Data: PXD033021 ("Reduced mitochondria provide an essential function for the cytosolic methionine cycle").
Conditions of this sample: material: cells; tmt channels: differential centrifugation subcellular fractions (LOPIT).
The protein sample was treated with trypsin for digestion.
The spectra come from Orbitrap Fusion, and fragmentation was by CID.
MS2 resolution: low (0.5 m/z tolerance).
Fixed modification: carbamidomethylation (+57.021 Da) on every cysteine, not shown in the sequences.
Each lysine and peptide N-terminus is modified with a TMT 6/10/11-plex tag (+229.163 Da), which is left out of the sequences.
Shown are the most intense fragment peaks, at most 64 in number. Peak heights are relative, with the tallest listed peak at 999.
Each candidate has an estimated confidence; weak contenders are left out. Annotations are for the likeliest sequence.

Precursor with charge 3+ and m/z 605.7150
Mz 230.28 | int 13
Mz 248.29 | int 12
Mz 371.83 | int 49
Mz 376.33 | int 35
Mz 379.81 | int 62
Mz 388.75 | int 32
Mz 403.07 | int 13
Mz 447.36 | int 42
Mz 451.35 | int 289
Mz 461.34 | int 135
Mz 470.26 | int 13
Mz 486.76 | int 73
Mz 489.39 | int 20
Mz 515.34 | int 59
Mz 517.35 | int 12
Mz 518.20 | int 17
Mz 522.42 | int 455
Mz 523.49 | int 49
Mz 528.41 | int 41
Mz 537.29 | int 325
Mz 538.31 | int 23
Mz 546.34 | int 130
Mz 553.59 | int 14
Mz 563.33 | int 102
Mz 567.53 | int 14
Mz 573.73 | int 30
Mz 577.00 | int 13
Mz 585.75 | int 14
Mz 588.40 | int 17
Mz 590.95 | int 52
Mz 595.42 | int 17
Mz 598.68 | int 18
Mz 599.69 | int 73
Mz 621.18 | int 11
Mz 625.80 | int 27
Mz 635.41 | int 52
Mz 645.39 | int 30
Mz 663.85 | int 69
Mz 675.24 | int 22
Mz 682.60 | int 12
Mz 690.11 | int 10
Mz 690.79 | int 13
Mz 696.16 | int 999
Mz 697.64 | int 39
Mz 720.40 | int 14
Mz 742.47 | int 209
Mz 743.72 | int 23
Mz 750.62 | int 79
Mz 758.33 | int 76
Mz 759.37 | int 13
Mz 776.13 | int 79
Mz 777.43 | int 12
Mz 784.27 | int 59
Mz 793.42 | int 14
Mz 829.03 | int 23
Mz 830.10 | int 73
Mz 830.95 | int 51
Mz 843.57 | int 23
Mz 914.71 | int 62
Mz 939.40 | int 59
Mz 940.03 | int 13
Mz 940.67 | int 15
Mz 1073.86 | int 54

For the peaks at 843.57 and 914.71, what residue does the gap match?
The interval measures 71.14 and matches alanine (A), residue mass 71.04.

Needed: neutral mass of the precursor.
1814.123 Da, which is the difference m/z − 1.00728 multiplied by 3.

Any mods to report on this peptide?
No, nothing to report.

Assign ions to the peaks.
376.33: y1 +K, 546.34: y3 +GL, 645.39: y4 +V, 742.47: y5 +P, 371.83: y5 2+, 843.57: y6 +T, 914.71: y7 +A, 515.34: y8 2+ +D, 451.35: b5 2+, 486.76: b6 2+ +A, 1073.86: b7 +T, 537.29: b7 2+, 635.41: b9 2+ +PV, 663.85: b10 2+ +G

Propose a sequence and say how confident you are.
KAGADATPVGLK 99%

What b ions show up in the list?
b5, b6, b7, b9 and b10.